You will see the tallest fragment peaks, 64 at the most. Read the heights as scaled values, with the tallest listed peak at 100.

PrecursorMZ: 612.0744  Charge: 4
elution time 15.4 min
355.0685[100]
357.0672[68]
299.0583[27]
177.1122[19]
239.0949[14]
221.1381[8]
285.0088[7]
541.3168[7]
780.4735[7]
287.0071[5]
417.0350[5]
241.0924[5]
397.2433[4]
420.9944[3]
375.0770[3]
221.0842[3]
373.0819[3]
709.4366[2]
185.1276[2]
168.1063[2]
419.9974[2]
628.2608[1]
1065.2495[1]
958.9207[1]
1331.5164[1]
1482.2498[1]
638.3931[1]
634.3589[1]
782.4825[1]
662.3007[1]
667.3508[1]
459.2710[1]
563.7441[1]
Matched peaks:
638.3931 → y5
709.4366 → y6
780.4735 → y7
185.1276 → b2
Possible sequences:
* ALEDNDDPNRIADLIAAALH[Carbamidomethyl]LK: very low, 35%

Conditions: Recorded for this sample: organism: Helicobacter pylori. Digestion enzyme: trypsin.